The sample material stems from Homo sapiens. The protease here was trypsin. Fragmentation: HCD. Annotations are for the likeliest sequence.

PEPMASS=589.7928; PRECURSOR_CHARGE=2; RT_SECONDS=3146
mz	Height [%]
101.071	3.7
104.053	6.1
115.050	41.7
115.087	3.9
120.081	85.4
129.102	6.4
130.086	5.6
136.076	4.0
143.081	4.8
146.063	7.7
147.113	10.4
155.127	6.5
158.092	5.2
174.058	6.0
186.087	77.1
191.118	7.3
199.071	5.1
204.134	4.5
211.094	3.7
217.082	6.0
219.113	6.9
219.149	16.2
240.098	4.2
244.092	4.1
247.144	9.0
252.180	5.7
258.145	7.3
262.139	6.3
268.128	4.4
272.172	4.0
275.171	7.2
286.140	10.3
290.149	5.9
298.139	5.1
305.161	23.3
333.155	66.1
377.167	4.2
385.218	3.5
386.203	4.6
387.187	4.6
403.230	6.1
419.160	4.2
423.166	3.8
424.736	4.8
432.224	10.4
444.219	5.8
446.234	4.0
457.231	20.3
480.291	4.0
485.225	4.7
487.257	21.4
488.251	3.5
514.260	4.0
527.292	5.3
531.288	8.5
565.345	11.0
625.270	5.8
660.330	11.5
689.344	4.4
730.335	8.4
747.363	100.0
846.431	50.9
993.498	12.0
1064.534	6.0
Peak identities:
y1 +K: 147.113
y2 +Q: 275.171
y3 +Q: 403.230
y4 +Q: 531.288
y5 +E: 660.330
y6 +S: 747.363
y7 +V: 846.431
y8 +F: 993.498
y9 +A: 1064.534
b1 +(carb)-A: 115.050
b2 +A: 186.087
b3 +F: 333.155
b4 +V: 432.224
y1-18: 129.102
y1-17: 130.086
y2-17: 258.145
y3-18: 385.218
y3-17: 386.203
y4-17: 514.260
y6-17: 730.335
y8-18(2+): 488.251
a2: 158.092
a3: 305.161
internal-AF-28: 191.118
internal-SE-18: 199.071
internal-SE: 217.082
internal-AF: 219.113
internal-FV-28: 219.149
internal-FV: 247.144
Imm-Q: 101.071
Imm-F: 120.081
Likeliest peptide: (carb)-AAFVSEQQQK (very high)
Modifications: carbamylation on the N-terminus | Chemical formula: C50H79N15O18 | Bond coverage: 9 of 9 | From protein: Integrin alpha-3 (ITGA3, P26006) | Species: Homo sapiens | Measured neutral mass: 1177.571 Da | Order taken from the database: none